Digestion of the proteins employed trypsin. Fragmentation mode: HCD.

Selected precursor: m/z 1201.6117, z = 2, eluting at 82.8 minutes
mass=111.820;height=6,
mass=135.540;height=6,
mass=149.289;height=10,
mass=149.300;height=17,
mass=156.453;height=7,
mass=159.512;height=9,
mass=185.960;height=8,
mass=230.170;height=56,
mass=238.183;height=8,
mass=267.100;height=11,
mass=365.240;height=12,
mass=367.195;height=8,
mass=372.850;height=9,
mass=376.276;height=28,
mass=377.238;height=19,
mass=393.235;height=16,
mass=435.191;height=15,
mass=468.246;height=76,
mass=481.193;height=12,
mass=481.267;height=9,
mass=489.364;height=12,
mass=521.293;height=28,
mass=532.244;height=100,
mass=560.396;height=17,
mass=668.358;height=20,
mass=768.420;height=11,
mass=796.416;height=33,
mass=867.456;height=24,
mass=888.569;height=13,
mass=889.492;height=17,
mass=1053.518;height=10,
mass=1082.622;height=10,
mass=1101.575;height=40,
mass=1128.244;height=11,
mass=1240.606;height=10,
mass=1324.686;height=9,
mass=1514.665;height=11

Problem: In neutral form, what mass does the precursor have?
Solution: Using (m/z − 1.00728) × 2, the mass is 2401.209 Da.

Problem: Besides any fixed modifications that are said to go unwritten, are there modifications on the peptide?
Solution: Yes, specifically a TMT 6/10/11-plex tag on the N-terminus, carbamidomethylation on C9 and a TMT 6/10/11-plex tag on K16.

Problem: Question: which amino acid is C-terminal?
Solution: K, that is, lysine.

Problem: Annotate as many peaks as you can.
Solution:
| m/z | ion |
|---|---|
| 376.276 | y1 |
| 489.364 | y2 |
| 560.396 | y3 |
| 888.569 | y6 |
| 393.235 | b1 |
| 521.293 | b2 |
| 668.358 | b3 |
| 796.416 | b4 |
| 867.456 | b5 |
| 1053.518 | b6 |
| 1514.665 | b10 |
| 365.240 | a1 |
| 768.420 | a4 |
| 230.170 | cleaved tag |

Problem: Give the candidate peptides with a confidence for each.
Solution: [+229.1629]-YQFQAWGEC[+57.0215]DLNTALK[+229.1629], near certain

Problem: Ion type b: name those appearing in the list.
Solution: b1, b2, b3, b4, b5, b6 and b10.

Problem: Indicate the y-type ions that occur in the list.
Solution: y1, y2, y3 and y6.

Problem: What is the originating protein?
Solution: Pleiotrophin (PTN, P21246, Homo sapiens), residues 101 to 116; it is shared, with other genes numbering 2.